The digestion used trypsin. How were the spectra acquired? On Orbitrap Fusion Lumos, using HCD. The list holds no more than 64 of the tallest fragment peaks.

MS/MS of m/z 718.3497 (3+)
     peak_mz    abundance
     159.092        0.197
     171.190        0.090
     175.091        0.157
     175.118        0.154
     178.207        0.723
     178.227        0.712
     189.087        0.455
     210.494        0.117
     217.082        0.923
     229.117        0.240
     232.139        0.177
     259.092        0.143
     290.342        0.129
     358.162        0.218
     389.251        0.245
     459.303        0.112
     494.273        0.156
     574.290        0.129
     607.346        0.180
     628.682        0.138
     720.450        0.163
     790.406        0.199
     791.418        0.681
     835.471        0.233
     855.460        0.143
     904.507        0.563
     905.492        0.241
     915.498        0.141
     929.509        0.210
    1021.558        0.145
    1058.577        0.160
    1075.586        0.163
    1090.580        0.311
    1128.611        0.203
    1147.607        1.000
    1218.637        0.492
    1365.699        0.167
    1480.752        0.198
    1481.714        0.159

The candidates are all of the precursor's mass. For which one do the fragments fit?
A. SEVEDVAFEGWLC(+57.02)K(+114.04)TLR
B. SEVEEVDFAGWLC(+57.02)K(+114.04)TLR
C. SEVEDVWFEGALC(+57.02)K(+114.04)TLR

The answer is B. For the b and y ions, the match counts are 7 for A, 11 for B and 5 for C.

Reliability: confident
Marked peaks:
159.092: Imm-W
175.118: y1
189.087: a2
217.082: b2
229.117: int(EV)
259.092: int(EE)
358.162: int(EVE)
389.251: y3
790.406: y12^2
791.418: y5
904.507: y6
1090.580: y7
1147.607: y8
1218.637: y9
1365.699: y10
1480.752: y11